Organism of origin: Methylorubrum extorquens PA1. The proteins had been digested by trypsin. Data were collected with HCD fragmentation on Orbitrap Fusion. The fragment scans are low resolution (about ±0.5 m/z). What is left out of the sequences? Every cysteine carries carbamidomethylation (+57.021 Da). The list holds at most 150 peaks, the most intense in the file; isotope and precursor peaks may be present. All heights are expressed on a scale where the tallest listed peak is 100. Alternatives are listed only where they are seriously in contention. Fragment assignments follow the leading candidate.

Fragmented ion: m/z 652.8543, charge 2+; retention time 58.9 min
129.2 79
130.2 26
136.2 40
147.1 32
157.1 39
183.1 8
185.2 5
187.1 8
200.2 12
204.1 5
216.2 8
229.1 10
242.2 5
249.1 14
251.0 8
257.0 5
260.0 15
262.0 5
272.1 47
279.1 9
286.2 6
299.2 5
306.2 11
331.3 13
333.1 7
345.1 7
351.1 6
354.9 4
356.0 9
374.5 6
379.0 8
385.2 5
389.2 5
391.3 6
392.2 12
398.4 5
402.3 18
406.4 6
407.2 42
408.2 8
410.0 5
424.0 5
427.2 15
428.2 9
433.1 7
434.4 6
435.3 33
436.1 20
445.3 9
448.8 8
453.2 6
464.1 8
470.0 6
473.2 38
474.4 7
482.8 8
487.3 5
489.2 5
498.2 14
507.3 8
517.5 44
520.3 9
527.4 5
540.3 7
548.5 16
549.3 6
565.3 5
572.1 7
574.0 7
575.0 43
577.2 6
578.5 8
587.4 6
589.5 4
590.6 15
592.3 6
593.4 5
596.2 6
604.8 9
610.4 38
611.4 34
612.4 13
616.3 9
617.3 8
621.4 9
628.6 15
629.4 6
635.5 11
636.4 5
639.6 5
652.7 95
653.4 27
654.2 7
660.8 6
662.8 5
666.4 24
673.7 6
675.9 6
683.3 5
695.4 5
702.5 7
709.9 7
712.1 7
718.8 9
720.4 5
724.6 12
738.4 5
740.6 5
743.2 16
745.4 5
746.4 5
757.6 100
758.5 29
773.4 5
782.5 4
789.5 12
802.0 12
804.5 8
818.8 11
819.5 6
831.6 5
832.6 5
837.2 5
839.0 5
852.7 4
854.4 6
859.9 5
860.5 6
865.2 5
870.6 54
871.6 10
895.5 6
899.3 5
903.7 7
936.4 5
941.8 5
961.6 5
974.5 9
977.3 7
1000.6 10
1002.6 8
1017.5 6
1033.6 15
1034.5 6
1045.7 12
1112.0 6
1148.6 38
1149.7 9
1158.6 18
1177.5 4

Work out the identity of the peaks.
a2 = 129.2, Imm-Y = 136.2, y1 = 147.1, b2 = 157.1, y2-H2O = 242.2, b3 = 272.1, y3 = 331.3, y4-NH3 = 385.2, y4 = 402.3, a4 = 407.2, b4 = 435.3, y5 = 473.2, y5+i = 474.4, y9²⁺ = 517.5, a5 = 520.3, y10²⁺ = 575.0, y6 = 610.4, b6 = 695.4, y7 = 757.6, y7+i = 758.5, y8 = 870.6, y8+i = 871.6, b9 = 974.5, y9 = 1033.6, y9+i = 1034.5, b10 = 1045.7, y10 = 1148.6, y10+i = 1149.7, b11 = 1158.6

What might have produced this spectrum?
GVDYIFHAAALK
Conf.: high

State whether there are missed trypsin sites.
No.

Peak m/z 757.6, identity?
The m/z 757.6 peak is y7, meaning the last 7 residues (FHAAALK), charge 1+.

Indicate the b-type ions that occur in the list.
b2, b3, b4, b6, b9, b10 and b11.

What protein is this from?
UDP-glucose 4-epimerase (capD, A0A2N9ALR5), residues 73 to 84.